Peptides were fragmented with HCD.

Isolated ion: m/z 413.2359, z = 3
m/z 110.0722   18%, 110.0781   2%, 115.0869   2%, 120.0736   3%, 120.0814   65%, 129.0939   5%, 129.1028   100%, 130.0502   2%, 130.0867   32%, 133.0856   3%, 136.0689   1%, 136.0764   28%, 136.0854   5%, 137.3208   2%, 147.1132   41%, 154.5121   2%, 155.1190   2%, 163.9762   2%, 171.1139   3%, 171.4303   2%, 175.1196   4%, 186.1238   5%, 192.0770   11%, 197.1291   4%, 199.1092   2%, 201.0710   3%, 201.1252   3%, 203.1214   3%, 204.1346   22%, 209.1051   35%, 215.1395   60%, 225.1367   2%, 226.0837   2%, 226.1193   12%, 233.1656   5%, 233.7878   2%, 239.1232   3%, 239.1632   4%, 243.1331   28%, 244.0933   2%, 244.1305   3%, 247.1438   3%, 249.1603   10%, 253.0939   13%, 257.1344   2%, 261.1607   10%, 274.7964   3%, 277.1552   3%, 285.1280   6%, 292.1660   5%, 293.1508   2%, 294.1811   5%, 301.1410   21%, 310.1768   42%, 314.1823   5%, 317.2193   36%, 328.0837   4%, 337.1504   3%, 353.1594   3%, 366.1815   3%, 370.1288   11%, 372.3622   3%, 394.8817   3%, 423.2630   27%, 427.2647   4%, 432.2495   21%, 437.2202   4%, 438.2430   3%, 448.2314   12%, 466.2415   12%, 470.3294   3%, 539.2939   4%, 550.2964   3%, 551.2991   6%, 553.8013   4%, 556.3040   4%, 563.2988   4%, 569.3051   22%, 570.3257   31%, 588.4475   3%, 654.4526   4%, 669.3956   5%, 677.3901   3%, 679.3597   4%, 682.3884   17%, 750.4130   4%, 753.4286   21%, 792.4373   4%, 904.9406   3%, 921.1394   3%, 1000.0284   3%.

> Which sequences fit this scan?
LENKAIHDLGK - 0.99

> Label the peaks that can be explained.
mz,ion
147.1132,y1
204.1346,y2
317.2193,y3
432.2495,y4
569.3051,y5
682.3884,y6
753.4286,y7
243.1331,b2
556.3040,b5
669.3956,b6
129.1028,y1-H2O
130.0867,y1-NH3
186.1238,y2-H2O
551.2991,y5-H2O
553.8013,y10-H2O++
215.1395,a2
314.1823,internal NKA
427.2647,internal NKAI
110.0722,H immonium

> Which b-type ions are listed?
b2, b5 and b6.